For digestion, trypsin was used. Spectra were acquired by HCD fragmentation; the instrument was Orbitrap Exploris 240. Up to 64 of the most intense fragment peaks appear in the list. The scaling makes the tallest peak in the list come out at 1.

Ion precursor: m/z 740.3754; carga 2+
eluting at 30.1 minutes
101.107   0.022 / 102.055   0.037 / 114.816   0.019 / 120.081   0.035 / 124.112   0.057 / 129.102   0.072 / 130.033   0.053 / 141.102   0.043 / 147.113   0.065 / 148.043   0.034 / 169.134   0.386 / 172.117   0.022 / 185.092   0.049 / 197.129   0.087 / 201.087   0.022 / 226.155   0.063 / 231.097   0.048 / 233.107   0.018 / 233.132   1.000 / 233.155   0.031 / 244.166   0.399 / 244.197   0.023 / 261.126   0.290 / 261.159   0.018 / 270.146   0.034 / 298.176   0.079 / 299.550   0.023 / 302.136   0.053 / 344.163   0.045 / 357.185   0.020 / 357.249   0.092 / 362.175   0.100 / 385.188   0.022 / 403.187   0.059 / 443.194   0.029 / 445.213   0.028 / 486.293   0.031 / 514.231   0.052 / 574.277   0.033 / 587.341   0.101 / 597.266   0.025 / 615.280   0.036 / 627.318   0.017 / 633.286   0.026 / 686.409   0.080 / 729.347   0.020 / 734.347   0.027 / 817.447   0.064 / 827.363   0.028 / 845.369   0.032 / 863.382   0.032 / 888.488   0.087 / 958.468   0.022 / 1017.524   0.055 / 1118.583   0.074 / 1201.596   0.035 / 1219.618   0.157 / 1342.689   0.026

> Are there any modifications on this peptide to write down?
Yes. On the peptide: oxidation on M1.

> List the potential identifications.
M[Oxidation]ITTEAMVTELPK (0.99)

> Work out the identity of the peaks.
y1+ +K 147.11 | y2+ +P 244.17 | y3+ +L 357.25 | y4+ +E 486.29 | y5+ +T 587.34 | y6+ +V 686.41 | y7+ +M 817.45 | y8+ +A 888.49 | y9+ +E 1017.52 | y10+ +T 1118.58 | y11+ +T 1219.62 | b2+ +M[Oxidation]I 261.13 | b3+ +T 362.18 | y1-H2O+ 129.10 | y2-H2O+ 226.16 | b2-CH4SO+ 197.13 | b3-CH4SO+ 298.18 | b3-H2O+ 344.16 | b4-H2O+ 445.21 | a2+ 233.13 | internal EA 201.09 | internal TE 231.10 | internal TEA 302.14 | imm. K 101.11 | imm. E 102.06

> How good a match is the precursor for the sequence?
Calculated m/z 740.3753 implies an error of +0.1 ppm.

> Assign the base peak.
That peak, m/z 233.132, is a2+: the first 2 residues (MI), charge 1+, minus CO.

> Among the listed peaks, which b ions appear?
b2 and b3.

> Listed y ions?
y1, y2, y3, y4, y5, y6, y7, y8, y9, y10 and y11.